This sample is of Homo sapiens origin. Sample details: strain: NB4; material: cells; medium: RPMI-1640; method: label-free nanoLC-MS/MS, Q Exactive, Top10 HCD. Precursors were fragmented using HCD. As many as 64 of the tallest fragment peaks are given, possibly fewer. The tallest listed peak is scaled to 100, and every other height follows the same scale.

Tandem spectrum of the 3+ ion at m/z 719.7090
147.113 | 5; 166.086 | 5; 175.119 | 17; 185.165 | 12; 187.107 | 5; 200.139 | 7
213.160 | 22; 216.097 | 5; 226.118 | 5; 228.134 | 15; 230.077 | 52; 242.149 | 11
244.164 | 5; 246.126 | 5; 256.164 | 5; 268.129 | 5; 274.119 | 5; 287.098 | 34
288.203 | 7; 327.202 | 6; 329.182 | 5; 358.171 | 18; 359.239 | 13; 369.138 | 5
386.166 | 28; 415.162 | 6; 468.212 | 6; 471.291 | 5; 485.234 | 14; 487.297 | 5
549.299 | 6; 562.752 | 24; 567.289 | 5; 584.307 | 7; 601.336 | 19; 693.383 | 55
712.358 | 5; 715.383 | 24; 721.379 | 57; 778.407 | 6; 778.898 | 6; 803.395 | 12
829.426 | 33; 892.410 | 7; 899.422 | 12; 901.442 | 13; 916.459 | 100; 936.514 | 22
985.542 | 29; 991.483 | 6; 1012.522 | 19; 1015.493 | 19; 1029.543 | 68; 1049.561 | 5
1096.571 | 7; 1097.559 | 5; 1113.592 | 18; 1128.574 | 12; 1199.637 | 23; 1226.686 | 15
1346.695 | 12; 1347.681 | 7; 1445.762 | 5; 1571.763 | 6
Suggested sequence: NDGVVVQVM(ox)GLLSNNNQALR - 0.99
Precursor error: +2.0 ppm
Bond coverage: 17 of 19
From protein: Ras GTPase-activating protein-binding protein 1 (G3BP1, Q13283)
Precursor neutral mass: 2156.105 Da
Residues the ladder does not order: N1-D2, V8-M9
Peak annotations: y1 175.12, y2 288.20, y3 359.24, y4 487.30, y5 601.34, y6 715.38, y7 829.43, y8 916.46, y9 1029.54, y11 1199.64, y13 1445.76, b2 230.08, b3 287.10, b4 386.17, b5 485.23, b6 584.31, b7 712.36, b10 1015.49, b11 1128.57, y9-NH3 1012.52, y14-H2O++ 778.41, y14-NH3++ 778.90, b4-NH3 369.14, b5-NH3 468.21, a4 358.17, internal VQ-CO 200.14, internal VQ 228.13, internal GVV 256.16, internal VVQ 327.20